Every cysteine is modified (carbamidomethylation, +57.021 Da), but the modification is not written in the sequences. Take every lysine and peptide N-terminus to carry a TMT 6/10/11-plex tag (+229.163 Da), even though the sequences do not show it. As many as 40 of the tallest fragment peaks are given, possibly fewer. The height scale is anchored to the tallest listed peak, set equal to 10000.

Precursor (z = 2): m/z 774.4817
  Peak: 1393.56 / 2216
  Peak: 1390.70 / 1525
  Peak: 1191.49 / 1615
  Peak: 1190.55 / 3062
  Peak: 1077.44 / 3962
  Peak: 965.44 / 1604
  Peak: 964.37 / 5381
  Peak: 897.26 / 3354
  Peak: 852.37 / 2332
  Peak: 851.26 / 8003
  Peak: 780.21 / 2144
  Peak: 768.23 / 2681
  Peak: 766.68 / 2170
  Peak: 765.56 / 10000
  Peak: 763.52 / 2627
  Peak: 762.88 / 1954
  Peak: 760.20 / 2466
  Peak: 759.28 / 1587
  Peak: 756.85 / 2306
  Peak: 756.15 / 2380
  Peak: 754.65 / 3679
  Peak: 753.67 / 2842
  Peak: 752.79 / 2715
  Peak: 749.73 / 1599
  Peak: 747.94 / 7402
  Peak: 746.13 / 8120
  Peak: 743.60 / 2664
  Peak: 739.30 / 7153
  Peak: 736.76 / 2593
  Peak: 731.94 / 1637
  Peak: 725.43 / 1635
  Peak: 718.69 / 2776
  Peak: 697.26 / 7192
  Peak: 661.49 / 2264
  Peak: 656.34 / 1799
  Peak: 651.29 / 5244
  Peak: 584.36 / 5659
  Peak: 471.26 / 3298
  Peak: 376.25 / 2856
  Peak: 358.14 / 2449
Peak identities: 765.56 prec-H2O²⁺ | 851.26 y5 | 697.26 b4 | 584.36 b3 | 964.37 y6 | 651.29 y3 | 1077.44 y7 | 897.26 b6 | 471.26 b2 | 1190.55 y8 | 376.25 y1 | 768.23 b5 | 358.14 b1 | 852.37 y5 M+1 | 780.21 y4 | 1191.49 y8 M+1 | 965.44 y6 M+1
Putative peptide: QLLIAEFQK (99%)
PTMs: only the fixed ones
Monoisotopic mass: 1546.9489 Da
Backbone bonds with an ion: 7 of 8
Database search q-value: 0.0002
Source protein: Histone deacetylase 9 (Hdac9, Q99N13)
Organism: Mus musculus
Observed mass: 1546.949 Da
Order taken from the database: F7-Q8

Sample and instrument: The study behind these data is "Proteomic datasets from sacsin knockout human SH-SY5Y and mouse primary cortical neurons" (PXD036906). Biological source: Mus musculus. The protein sample was treated with trypsin for digestion. The experiment used CID for fragmentation. Fragments were measured at unit resolution, so match them within 0.5 m/z.